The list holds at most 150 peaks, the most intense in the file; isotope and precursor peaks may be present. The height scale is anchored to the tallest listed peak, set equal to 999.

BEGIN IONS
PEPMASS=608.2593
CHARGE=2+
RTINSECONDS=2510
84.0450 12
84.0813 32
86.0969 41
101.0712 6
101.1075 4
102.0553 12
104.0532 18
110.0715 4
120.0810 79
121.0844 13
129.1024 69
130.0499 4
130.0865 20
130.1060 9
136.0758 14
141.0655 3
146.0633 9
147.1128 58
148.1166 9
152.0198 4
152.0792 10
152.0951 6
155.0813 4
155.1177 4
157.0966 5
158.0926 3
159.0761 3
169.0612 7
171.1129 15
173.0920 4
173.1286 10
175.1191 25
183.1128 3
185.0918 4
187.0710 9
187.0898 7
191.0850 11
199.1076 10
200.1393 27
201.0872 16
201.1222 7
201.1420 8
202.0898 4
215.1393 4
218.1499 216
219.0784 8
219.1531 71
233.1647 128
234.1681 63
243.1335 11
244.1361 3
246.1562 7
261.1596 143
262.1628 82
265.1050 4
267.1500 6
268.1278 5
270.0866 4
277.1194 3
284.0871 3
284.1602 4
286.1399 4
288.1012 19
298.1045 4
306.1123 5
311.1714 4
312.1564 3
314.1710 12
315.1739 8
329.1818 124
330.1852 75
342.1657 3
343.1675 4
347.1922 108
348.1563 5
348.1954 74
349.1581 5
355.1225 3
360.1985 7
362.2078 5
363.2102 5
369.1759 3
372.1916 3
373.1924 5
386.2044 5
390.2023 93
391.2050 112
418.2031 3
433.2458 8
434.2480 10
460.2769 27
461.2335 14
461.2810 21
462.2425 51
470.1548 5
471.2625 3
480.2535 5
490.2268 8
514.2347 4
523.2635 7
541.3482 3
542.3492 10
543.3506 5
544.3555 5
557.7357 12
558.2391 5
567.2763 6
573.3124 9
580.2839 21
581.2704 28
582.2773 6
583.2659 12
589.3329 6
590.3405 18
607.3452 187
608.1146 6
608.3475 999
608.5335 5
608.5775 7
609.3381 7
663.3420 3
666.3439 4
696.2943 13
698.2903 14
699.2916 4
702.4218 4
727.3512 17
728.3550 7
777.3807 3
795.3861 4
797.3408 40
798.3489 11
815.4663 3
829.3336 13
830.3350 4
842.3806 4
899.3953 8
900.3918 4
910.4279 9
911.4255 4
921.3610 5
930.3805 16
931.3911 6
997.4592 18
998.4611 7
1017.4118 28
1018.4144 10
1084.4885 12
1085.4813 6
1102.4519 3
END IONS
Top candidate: TPSTMDNMYR
Match confidence: probable
Elemental formula: C49H78N14O18S2
Calculated mass: 1214.5060 Da
Precursor mass error: -1.6 ppm
Explained intensity: 6%
Bonds covered: 7 of 9
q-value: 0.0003
Source protein: Xanthine phosphoribosyltransferase (xpt, D8DV53)
Residues: 86-95
Organism: Segatella baroniae
Measured neutral mass: 1214.504 Da
Order taken from the database: N7-Y9
Explained peaks:
immonium M 104.0532
immonium Y 136.0758
y1-NH3 158.0926
a2 171.1129
y1 175.1191
b2 199.1076
b3-H2O 268.1278
b3 286.1399
b4-H2O 369.1759
y9²⁺ 557.7357
y9²⁺ isotope 558.2391
y4 583.2659
y5 698.2903
y5 isotope 699.2916
y6 829.3336
y6 isotope 830.3350
y7 930.3805
y7 isotope 931.3911
y8 1017.4118
y8 isotope 1018.4144
Probable co-eluting peptide: MSSITDYQDR (2+), giving b2 219.0784, b3 306.1123, y3 418.2031, y4 581.2704, y5 696.2943, y6 797.3408, y7 910.4279, y8 997.4592, y9 1084.4885

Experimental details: Sample source (organism): Segatella baroniae B14. Recorded for this sample: strain: B14; material: cells; medium: M2-B. Digested with trypsin. The peptide ions were fragmented by HCD; the mass spectrometer was Q Exactive HF.